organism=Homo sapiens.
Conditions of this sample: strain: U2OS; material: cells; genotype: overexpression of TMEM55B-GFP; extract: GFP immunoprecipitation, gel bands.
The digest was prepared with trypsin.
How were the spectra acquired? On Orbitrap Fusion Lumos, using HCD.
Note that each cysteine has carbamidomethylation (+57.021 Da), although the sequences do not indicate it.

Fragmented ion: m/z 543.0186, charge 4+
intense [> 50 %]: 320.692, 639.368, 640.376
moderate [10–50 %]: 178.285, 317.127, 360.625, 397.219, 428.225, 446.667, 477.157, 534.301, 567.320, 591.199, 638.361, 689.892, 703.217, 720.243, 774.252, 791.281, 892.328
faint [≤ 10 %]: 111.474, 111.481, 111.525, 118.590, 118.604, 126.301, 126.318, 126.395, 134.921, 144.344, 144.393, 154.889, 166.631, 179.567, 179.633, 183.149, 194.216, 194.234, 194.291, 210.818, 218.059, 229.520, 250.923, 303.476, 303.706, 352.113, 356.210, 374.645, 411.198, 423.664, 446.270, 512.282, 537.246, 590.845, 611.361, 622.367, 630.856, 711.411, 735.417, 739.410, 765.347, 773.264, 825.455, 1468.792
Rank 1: CGVCNEATPIK[GG]NAPPGK[GG]K 0.80; CGVCNEATPIK[GG]NAPPGKK[GG] 0.05
Source protein: Type 1 phosphatidylinositol 4,5-bisphosphate 4-phosphatase (PIP4P1, Q86T03) | Protein's organism: Homo sapiens
Peak assignments (top candidate):
446.270	y3
640.376	y5
320.692	y5++
711.411	y6
356.210	y6++
825.455	y7
534.301	y8++
590.845	y9++
639.368	y10++
689.892	y11++
218.059	b2
317.127	b3
477.157	b4
591.199	b5
720.243	b6
791.281	b7
892.328	b8
765.347	b13++
630.856	y10-NH3++
703.217	b6-NH3
773.264	b7-H2O
774.252	b7-NH3
397.219	internal-PGK[GG]
428.225	internal-K[GG]NA
567.320	internal-PIK[GG]N
638.361	internal-PIK[GG]NA
735.417	internal-PIK[GG]NAP